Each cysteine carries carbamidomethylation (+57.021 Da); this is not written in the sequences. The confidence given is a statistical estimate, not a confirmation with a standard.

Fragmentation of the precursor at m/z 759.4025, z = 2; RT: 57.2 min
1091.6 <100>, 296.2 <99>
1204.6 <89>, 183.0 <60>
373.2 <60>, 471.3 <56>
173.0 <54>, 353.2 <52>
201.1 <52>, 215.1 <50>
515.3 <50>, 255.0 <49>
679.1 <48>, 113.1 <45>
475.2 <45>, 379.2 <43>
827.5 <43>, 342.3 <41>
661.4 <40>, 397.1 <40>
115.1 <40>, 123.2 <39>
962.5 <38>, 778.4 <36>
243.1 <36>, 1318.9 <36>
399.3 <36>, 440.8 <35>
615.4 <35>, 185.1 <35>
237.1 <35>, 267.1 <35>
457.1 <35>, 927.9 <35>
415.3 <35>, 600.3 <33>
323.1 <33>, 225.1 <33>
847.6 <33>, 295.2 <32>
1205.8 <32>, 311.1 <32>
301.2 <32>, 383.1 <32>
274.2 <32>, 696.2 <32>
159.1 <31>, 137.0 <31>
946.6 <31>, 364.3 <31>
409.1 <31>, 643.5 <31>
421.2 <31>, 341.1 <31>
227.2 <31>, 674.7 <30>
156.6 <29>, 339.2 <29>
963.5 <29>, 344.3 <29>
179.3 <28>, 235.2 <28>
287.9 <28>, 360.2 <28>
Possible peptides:
#1 ISLLEDWWNTIK - 99%
Modifications: none
Calculated monoisotopic mass: 1516.7926 Da
Error: -1.4 ppm
Matched intensity: 20%
Residues whose order the peaks leave open: I1-S2, N9-K12
Ions assigned: Imm-W at 159.1, b2 at 201.1, y3-NH3 at 344.3, y4 at 475.2, y5 at 661.4, y6 at 847.6, y7 at 962.5, y7 iso1 at 963.5, y8 at 1091.6, y9 at 1204.6, y9 iso1 at 1205.8

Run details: The sample under study is from Buchnera aphidicola str. APS (Acyrthosiphon pisum). The sample: strain: APS (symbiont of Acyrthosiphon pisum); material: Buchnera cells isolated from pea aphids; host: Acyrthosiphon pisum line LSR1, 4th instar. Digestion of the proteins employed trypsin. The mass spectrometer was Orbitrap Fusion. The fragment scans are low resolution (about ±0.5 m/z).